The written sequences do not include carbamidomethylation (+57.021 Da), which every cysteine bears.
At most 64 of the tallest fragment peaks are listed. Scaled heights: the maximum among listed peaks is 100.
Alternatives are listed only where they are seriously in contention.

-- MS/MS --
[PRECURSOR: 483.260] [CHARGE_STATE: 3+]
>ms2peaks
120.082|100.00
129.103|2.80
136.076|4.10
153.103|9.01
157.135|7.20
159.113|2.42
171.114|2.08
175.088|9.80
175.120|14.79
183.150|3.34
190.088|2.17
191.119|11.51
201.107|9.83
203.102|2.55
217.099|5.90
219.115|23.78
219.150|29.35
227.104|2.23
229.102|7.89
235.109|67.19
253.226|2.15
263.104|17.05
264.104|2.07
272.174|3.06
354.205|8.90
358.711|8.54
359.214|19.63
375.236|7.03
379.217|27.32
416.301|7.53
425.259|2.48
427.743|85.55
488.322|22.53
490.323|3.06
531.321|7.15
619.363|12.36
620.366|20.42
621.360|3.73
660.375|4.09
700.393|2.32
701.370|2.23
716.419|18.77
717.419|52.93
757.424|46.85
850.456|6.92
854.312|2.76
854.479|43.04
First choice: DFFALPPEDKLR
Est. probability: 0.99
PTMs: none; Chemical formula: C68H102N16O19; Calculated mass: 1446.7507 Da; Explained intensity: 59%; Cleavages seen: 6 of 11; Residues the ladder does not order: D1-F2, F3-L5, E8-D9, K10-L11
Labelled peaks:
mz,ion
175.12,y1
416.30,y3
660.38,y5
757.42,y6
379.22,y6^2+
854.48,y7
427.74,y7^2+
263.10,b2
235.11,a2
191.12,internal-FA-28
219.12,internal-FA
227.10,internal-PE
120.08,imm. F

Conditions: Sample organism: Arabidopsis thaliana. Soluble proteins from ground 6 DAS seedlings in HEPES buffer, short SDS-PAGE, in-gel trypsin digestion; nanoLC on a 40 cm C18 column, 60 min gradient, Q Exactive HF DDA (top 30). Protease used: trypsin.